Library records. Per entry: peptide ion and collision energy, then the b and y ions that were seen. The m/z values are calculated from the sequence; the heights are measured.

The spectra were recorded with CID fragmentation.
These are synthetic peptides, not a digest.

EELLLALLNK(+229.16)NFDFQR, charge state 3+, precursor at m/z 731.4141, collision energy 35
{259.092, 40} (b(2))
{303.178, 30} (y(2))
{356.674, 30} (y(5)++)
{372.177, 100} (b(3))
{413.696, 20} (y(6)++)
{450.246, 669} (y(3))
{485.261, 100} (b(4))
{565.273, 340} (y(4))
{592.325, 310} (y(7)++)
{598.345, 160} (b(5))
{649.346, 999} (y(8)++)
{669.382, 180} (b(6))
{683.929, 709} (b(10)++)
{705.888, 889} (y(9)++)
{712.341, 739} (y(5))
{740.950, 60} (b(11)++)
{762.430, 609} (y(10)++)
{782.466, 210} (b(7))
{797.949, 739} (y(11)++)
{814.485, 270} (b(12)++)
{826.384, 939} (y(6))
{854.491, 959} (y(12)++)
{871.998, 340} (b(13)++)
{895.550, 290} (b(8))
{911.033, 150} (y(13)++)
{945.532, 60} (b(14)++)
{967.575, 260} (y(14)++)
{1009.593, 210} (b(9))
{1032.096, 30} (y(15)++)
{1183.642, 20} (y(7))
{1366.851, 10} (b(10))

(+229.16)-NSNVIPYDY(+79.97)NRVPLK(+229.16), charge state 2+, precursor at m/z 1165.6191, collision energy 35
{344.213, 30} (b(1))
{376.276, 50} (y(1))
{431.245, 50} (b(2))
{545.288, 310} (b(3))
{586.413, 200} (y(3))
{599.831, 30} (y(7)++)
{644.357, 599} (b(4))
{685.481, 70} (y(4))
{738.876, 30} (y(9)++)
{757.441, 969} (b(5))
{787.402, 30} (y(10)++)
{823.382, 20} (b(11)++)
{841.582, 50} (y(5))
{843.945, 10} (y(11)++)
{854.493, 10} (b(6))
{872.917, 10} (b(12)++)
{893.479, 10} (y(12)++)
{921.443, 20} (b(13)++)
{950.500, 10} (y(13)++)
{955.625, 50} (y(6))
{977.985, 50} (b(14)++)
{994.016, 40} (y(14)++)
{1017.557, 60} (b(7))
{1132.584, 579} (b(8))
{1198.655, 400} (y(7))
{1313.682, 60} (y(8))
{1375.613, 20} (b(9))
{1476.745, 310} (y(9))
{1489.656, 20} (b(10))
{1573.798, 999} (y(10))
{1645.757, 30} (b(11))
{1686.882, 140} (y(11))
{1744.826, 140} (b(12))
{1785.950, 40} (y(12))
{1899.993, 20} (y(13))
{1954.963, 30} (b(14))
{1987.025, 30} (y(14))

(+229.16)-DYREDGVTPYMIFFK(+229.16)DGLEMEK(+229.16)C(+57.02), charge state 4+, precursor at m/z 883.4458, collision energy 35
{333.178, 30} (y(3)++)
{345.197, 260} (b(1))
{397.206, 30} (b(4)++)
{398.698, 10} (y(4)++)
{454.719, 639} (b(5)++)
{483.230, 60} (b(6)++)
{508.260, 30} (b(2))
{523.279, 10} (y(9)+++)
{532.764, 40} (b(7)++)
{536.306, 110} (y(2))
{572.302, 20} (y(10)+++)
{583.288, 120} (b(8)++)
{605.786, 20} (y(8)++)
{621.325, 20} (y(11)+++)
{631.814, 20} (b(9)++)
{664.362, 30} (b(3))
{665.349, 80} (y(3))
{702.699, 20} (y(13)+++)
{713.346, 270} (b(10)++)
{757.054, 60} (y(14)+++)
{774.406, 130} (b(15)+++)
{778.866, 450} (b(11)++)
{784.415, 170} (y(9)++)
{789.405, 60} (y(15)+++)
{793.404, 140} (b(4))
{796.389, 200} (y(4))
{812.749, 909} (b(16)+++)
{823.087, 60} (y(16)+++)
{831.756, 180} (b(17)+++)
{835.408, 290} (b(12)++)
{856.110, 180} (y(17)+++)
{857.949, 230} (y(10)++)
{869.450, 110} (b(18)+++)
{875.117, 40} (y(18)+++)
{908.431, 180} (b(5))
{912.465, 220} (b(19)+++)
{913.460, 40} (y(19)+++)
{925.432, 140} (y(5))
{931.483, 420} (y(11)++)
{956.145, 40} (b(20)+++)
{965.453, 30} (b(6))
{982.477, 60} (b(14)++)
{988.025, 270} (y(12)++)
{999.159, 70} (b(21)+++)
{1008.508, 20} (y(21)+++)
{1038.516, 50} (y(6))
{1053.546, 210} (y(13)++)
{1062.862, 999} (y(22)+++)
{1064.521, 80} (b(7))
{1095.538, 480} (y(7))
{1118.245, 20} (b(22)+++)
{1135.077, 130} (y(14)++)
{1161.106, 30} (b(15)++)
{1165.569, 50} (b(8))
{1183.604, 450} (y(15)++)
{1210.565, 110} (y(8))
{1218.619, 70} (b(16)++)
{1234.127, 80} (y(16)++)
{1247.130, 40} (b(17)++)
{1283.662, 20} (y(17)++)
{1303.672, 60} (b(18)++)
{1312.172, 649} (y(18)++)
{1369.686, 50} (y(19)++)
{1425.685, 30} (b(10))
{1434.207, 10} (y(20)++)
{1556.725, 20} (b(11))
{1567.822, 10} (y(9))
{1669.809, 10} (b(12))
{1861.959, 10} (y(11))

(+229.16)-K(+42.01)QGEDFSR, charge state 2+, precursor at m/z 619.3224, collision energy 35
{175.119, 30} (y(1))
{262.151, 30} (y(2))
{355.659, 20} (y(6)++)
{357.703, 20} (b(4)++)
{400.276, 120} (b(1))
{409.219, 999} (y(3))
{415.216, 20} (b(5)++)
{488.750, 30} (b(6)++)
{524.246, 320} (y(4))
{528.334, 80} (b(2))
{532.267, 80} (b(7)++)
{585.356, 220} (b(3))
{653.289, 30} (y(5))
{710.310, 130} (y(6))
{714.398, 190} (b(4))
{829.425, 809} (b(5))
{838.369, 150} (y(7))
{976.494, 120} (b(6))
{1063.526, 70} (b(7))

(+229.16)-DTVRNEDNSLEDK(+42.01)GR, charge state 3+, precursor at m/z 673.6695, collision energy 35
{345.197, 80} (b(1))
{351.211, 50} (b(4)++)
{402.246, 430} (y(3))
{408.232, 40} (b(5)++)
{446.245, 40} (b(2))
{472.754, 70} (b(6)++)
{517.273, 120} (y(4))
{530.267, 559} (b(7)++)
{545.313, 70} (b(3))
{587.289, 80} (b(8)++)
{630.805, 50} (b(9)++)
{646.315, 80} (y(5))
{659.797, 70} (y(11)++)
{687.347, 60} (b(10)++)
{737.848, 30} (y(12)++)
{751.868, 200} (b(11)++)
{759.400, 60} (y(6))
{787.382, 30} (y(13)++)
{809.381, 999} (b(12)++)
{837.906, 170} (y(14)++)
{846.432, 70} (y(7))
{894.434, 60} (b(13)++)
{922.945, 60} (b(14)++)
{944.500, 40} (b(6))
{960.474, 310} (y(8))
{1059.527, 20} (b(7))
{1075.501, 40} (y(9))
{1318.587, 10} (y(11))

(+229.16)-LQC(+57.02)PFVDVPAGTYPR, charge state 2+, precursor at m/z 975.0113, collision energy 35
{343.254, 70} (b(1))
{435.235, 10} (y(3))
{471.313, 130} (b(2))
{488.248, 20} (y(9)++)
{593.304, 30} (y(5))
{631.344, 170} (b(3))
{664.341, 10} (y(6))
{728.396, 10} (b(4))
{761.394, 240} (y(7))
{803.888, 10} (y(14)++)
{860.462, 999} (y(8))
{875.465, 90} (b(5))
{1074.558, 30} (y(10))
{1089.560, 799} (b(7))
{1188.628, 180} (b(8))
{1221.626, 20} (y(11))
{1318.679, 260} (y(12))
{1356.718, 20} (b(10))
{1478.710, 90} (y(13))
{1514.787, 10} (b(12))
{1606.768, 60} (y(14))
{1677.851, 20} (b(13))
{1774.904, 10} (b(14))

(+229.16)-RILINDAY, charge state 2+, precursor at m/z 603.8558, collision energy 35
{182.081, 10} (y(1))
{363.265, 10} (b(4)++)
{386.271, 10} (b(1))
{420.287, 40} (b(5)++)
{477.800, 999} (b(6)++)
{482.188, 10} (y(4))
{499.355, 30} (b(2))
{513.319, 230} (b(7)++)
{595.272, 140} (y(5))
{708.356, 30} (y(6))
{725.523, 20} (b(4))
{839.566, 10} (b(5))
{954.593, 20} (b(6))
{1025.630, 30} (b(7))

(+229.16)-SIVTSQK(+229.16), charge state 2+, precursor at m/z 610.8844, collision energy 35
{317.202, 472} (b(1))
{346.711, 22} (y(4)++)
{376.276, 736} (y(1))
{430.286, 692} (b(2))
{452.787, 33} (y(6)++)
{504.334, 241} (y(2))
{529.355, 736} (b(3))
{591.366, 538} (y(3))
{630.402, 209} (b(4))
{692.414, 999} (y(4))
{717.434, 121} (b(5))
{791.482, 878} (y(5))
{845.493, 230} (b(6))
{904.567, 340} (y(6))

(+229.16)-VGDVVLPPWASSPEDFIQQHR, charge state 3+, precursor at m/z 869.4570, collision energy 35
{414.727, 30} (y(6)++)
{440.236, 50} (y(3))
{472.241, 20} (y(7)++)
{501.287, 100} (b(3))
{568.295, 80} (y(4))
{585.289, 240} (y(9)++)
{600.355, 60} (b(4))
{628.805, 40} (y(10)++)
{672.321, 70} (y(11)++)
{681.379, 40} (y(5))
{699.424, 230} (b(5))
{707.839, 50} (y(12)++)
{800.879, 20} (y(13)++)
{812.508, 999} (b(6))
{828.448, 80} (y(6))
{849.405, 60} (y(14)++)
{897.932, 729} (y(15)++)
{909.561, 30} (b(7))
{943.474, 30} (y(7))
{954.474, 50} (y(16)++)
{1004.008, 30} (y(17)++)
{1053.542, 60} (y(18)++)
{1072.517, 20} (y(8))
{1111.055, 20} (y(19)++)
{1139.566, 20} (y(20)++)
{1169.570, 340} (y(9))
{1192.693, 40} (b(9))
{1216.626, 50} (b(20)++)
{1256.602, 50} (y(10))
{1263.730, 30} (b(10))
{1343.634, 110} (y(11))
{1350.762, 20} (b(11))
{1414.671, 30} (y(12))
{1437.794, 70} (b(12))
{1663.889, 10} (b(14))
{1697.803, 20} (y(14))
{1794.856, 10} (y(15))

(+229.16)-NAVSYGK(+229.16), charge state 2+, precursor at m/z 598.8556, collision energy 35
{342.200, 30} (y(4)++)
{344.213, 360} (b(1))
{376.276, 400} (y(1))
{415.250, 480} (b(2))
{427.253, 30} (y(6)++)
{433.297, 320} (y(2))
{514.319, 819} (b(3))
{601.351, 20} (b(4))
{683.393, 999} (y(4))
{764.414, 180} (b(5))
{782.461, 470} (y(5))
{821.435, 130} (b(6))
{853.498, 320} (y(6))

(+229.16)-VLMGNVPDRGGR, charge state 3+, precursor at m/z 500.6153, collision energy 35
{175.119, 182} (y(1))
{223.135, 704} (y(4)++)
{280.649, 23} (y(5)++)
{289.162, 227} (y(3))
{329.239, 431} (b(1))
{378.709, 91} (y(7)++)
{435.731, 45} (y(8)++)
{442.323, 318} (b(2))
{445.263, 204} (y(4))
{464.241, 136} (y(9)++)
{529.762, 159} (y(10)++)
{560.290, 23} (y(5))
{573.363, 295} (b(3))
{586.304, 772} (y(11)++)
{606.342, 68} (b(9)++)
{630.385, 318} (b(4))
{634.853, 23} (b(10)++)
{657.343, 386} (y(6))
{663.364, 568} (b(11)++)
{744.428, 999} (b(5))
{756.411, 23} (y(7))
{843.496, 272} (b(6))
{1055.576, 227} (b(8))

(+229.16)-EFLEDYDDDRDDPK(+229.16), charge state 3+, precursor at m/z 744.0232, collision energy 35
{359.213, 30} (b(1))
{376.276, 40} (y(1))
{430.245, 110} (y(5)++)
{473.328, 629} (y(2))
{487.759, 180} (y(6)++)
{506.281, 30} (b(2))
{545.272, 120} (y(7)++)
{588.355, 30} (y(3))
{619.365, 30} (b(3))
{684.317, 260} (y(9)++)
{703.382, 20} (y(4))
{748.408, 30} (b(4))
{764.344, 20} (b(10)++)
{821.857, 110} (b(11)++)
{862.894, 30} (y(12)++)
{863.435, 240} (b(5))
{879.371, 999} (b(12)++)
{936.428, 40} (y(13)++)
{1026.498, 20} (b(6))
{1141.525, 80} (b(7))
{1256.552, 120} (b(8))
{1371.579, 30} (b(9))

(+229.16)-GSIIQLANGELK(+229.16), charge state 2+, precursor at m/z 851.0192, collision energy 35
{287.192, 60} (b(1))
{374.224, 310} (b(2))
{376.276, 430} (y(1))
{487.308, 659} (b(3))
{489.360, 480} (y(2))
{600.392, 599} (b(4))
{618.402, 90} (y(3))
{675.424, 370} (y(4))
{728.450, 999} (b(5))
{789.467, 609} (y(5))
{841.534, 669} (b(6))
{860.504, 579} (y(6))
{912.572, 519} (b(7))
{973.588, 589} (y(7))
{1026.615, 270} (b(8))
{1083.636, 200} (b(9))
{1101.646, 619} (y(8))
{1212.679, 480} (b(10))
{1214.731, 500} (y(9))
{1325.763, 290} (b(11))
{1327.815, 100} (y(10))
{1414.847, 80} (y(11))